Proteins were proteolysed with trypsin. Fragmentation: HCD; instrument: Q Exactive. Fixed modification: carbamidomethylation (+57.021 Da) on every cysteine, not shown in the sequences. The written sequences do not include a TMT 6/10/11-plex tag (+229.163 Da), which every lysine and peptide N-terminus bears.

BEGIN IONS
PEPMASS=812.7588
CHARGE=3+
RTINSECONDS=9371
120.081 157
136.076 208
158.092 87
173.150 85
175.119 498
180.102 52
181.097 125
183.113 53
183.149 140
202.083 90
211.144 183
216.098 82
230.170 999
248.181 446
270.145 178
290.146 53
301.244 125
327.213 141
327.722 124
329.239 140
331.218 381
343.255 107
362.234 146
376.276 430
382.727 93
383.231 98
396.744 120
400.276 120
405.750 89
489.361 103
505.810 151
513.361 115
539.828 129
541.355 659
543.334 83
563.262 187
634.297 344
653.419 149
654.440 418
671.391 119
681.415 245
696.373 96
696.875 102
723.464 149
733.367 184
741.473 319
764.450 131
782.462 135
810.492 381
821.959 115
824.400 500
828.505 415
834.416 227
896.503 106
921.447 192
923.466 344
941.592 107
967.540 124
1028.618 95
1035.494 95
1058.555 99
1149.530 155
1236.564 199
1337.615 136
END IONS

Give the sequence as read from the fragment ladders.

Precursor (3+) at m/z 812.7588: neutral mass 2435.255 Da.

y series (read from the C-terminus; start 19.018, water plus a proton):
y1 175.119: +156.101 = R
y2 290.146: +115.027 = D
y4 563.262: +273.116 = tentatively C(+57.02) + L/I, or S + W, order unknown
y5 634.297: +71.035 = A
y6 733.367: +99.070 = V
y7 834.416: +101.049 = T
y8 921.447: +87.031 = S
y9 1035.494: +114.047 = N
y10 1149.530: +114.036 = N
y11 1236.564: +87.034 = S
y12 1337.615: +101.051 = T
Beyond the last y ion, up to the whole peptide (MH+): 1098.65 = a gap of unknown composition

b series, read from the N-terminus, starting from a proton (1.007):
b1 331.218: +330.211 = T with the terminal +229.16
b3 541.355: +210.137 = tentatively L/I + P, order unknown
b4 654.440: +113.085 = L/I
b5 741.473: +87.033 = S
b6 828.505: +87.032 = S
b7 941.592: +113.087 = L/I
b8 1028.618: +87.026 = S

The complement of y 1337.615 lies 71.04 from b 1028.618: A

Sequence with mass gaps: T[210.137]LSSLSATSNNSTVA[273.116]DR. L = Leu or Ile.

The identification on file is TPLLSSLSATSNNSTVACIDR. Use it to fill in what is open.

PL weighs 210.137, for the gap of 210.137.
C(cam)I weighs 273.115, for the gap of 273.116.
Its calculated mass is 2435.253 Da, and the precursor gives 2435.255.

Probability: 0.99
Fragment matches: 158.092 y1-NH3, 175.119 y1, 183.149 internal PL-CO, 202.083 internal SN, 211.144 internal PL, 230.170 tag ion, 290.146 y2, 331.218 b1, 400.276 a2, 513.361 a3, 541.355 b3, 563.262 y4, 634.297 y5, 654.440 b4, 723.464 b5-H2O, 733.367 y6, 741.473 b5, 810.492 b6-H2O, 828.505 b6, 834.416 y7, 921.447 y8, 941.592 b7, 1028.618 b8, 1035.494 y9, 1149.530 y10, 1236.564 y11, 1337.615 y12